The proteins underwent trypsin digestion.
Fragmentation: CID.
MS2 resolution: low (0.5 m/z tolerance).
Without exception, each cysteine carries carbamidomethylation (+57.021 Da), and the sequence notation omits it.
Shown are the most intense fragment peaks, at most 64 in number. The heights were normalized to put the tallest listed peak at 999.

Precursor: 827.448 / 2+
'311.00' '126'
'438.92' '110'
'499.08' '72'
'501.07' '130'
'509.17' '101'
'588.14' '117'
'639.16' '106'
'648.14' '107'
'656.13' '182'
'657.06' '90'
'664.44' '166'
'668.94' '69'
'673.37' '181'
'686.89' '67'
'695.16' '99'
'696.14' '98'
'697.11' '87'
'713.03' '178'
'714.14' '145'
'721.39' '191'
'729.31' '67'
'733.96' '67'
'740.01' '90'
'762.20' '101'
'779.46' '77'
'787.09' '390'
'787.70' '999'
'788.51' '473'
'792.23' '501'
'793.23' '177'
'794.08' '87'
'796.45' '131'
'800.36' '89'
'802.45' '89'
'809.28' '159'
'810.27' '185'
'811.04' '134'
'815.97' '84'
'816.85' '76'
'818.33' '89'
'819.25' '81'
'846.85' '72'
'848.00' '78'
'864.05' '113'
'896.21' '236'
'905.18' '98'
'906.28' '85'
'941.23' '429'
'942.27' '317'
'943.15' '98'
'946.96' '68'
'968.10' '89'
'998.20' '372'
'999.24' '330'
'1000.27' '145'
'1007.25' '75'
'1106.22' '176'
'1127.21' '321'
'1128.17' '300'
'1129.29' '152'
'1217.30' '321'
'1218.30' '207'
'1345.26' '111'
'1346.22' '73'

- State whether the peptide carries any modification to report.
  No, there is none to report.

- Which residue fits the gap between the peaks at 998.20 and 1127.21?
  The spacing comes out at 129.01. That corresponds to glutamate (E), residue mass 129.04.

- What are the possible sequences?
  LVNSLEGPPVFEQPK (prob. 0.99)

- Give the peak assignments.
  y4 = 501.07; y5 = 648.14; y8 = 941.23; y9 = 998.20; y10 = 1127.21; y13++ = 721.39; b6 = 656.13; b7 = 713.03; b8 = 810.27; y6-H2O = 729.31; b5-H2O = 509.17; b6-NH3 = 639.16; b7-H2O = 695.16; b8-H2O = 792.23; a5 = 499.08; p-H2O++ = 818.33; b6 M+1 = 657.06; b8-H2O M+1 = 793.23; y8 M+1 = 942.27

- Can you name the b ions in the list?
  b6, b7 and b8.

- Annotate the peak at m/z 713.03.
  Assignment for m/z 713.03: b7, i.e. the first 7 residues (LVNSLEG), charge 1+.

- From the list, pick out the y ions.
  y4, y5, y8, y9, y10 and y13.